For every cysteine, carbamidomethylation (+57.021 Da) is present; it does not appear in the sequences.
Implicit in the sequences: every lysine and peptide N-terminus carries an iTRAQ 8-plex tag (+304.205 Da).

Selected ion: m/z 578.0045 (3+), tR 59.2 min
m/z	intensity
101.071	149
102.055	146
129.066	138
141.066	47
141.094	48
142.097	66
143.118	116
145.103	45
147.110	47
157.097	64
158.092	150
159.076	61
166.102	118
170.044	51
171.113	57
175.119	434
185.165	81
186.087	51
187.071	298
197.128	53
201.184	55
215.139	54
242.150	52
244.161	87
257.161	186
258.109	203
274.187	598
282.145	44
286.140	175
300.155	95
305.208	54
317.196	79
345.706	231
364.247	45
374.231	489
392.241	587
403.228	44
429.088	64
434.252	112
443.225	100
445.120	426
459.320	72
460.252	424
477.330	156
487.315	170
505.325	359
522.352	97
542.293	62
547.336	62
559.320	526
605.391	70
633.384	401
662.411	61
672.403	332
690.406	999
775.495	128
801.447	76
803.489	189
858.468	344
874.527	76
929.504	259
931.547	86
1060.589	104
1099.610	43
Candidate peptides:
1) SLQGLAGEIVGEVR | 0.90
Mass error: +4.8 ppm
Bonds covered: 13 of 13
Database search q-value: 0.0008
From protein: Regulator of microtubule dynamics protein 3 (Rmdn3, Q66H15)
Stretches of unproven order: none
Ion assignments: 101.071 [Q immonium], 102.055 [E immonium], 129.066 [internal-AG], 143.118 [internal-GL-CO], 157.097 [internal-VG], 158.092 [y1-NH3], 159.076 [internal-GE-CO], 171.113 [internal-GL], 175.119 [y1], 186.087 [internal-QG], 187.071 [internal-GE], 242.150 [internal-LQ], 257.161 [y2-NH3], 258.109 [internal-AGE], 274.187 [y2], 282.145 [internal-GEI-H2O], 286.140 [internal-VGE], 300.155 [internal-GEI], 305.208 [cleaved tag], 364.247 [a1], 392.241 [b1], 403.228 [y3], 443.225 [y4-NH3], 460.252 [y4], 477.330 [a2], 487.315 [b2-H2O], 505.325 [b2], 542.293 [y5-NH3], 559.320 [y5], 605.391 [a3], 633.384 [b3], 662.411 [a4], 672.403 [y6], 690.406 [b4], 775.495 [a5], 801.447 [y7], 803.489 [b5], 858.468 [y8], 874.527 [b6], 929.504 [y9], 931.547 [b7], 1060.589 [b8], 1099.610 [y11]

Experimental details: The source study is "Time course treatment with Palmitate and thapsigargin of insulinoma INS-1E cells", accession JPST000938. The sample material stems from Rattus rattus. Recorded for this sample: material: INS-1E insulinoma cells; strain: INS-1E. Digestion: trypsin. Tandem mass spectra were obtained on LTQ Orbitrap Velos by means of HCD fragmentation.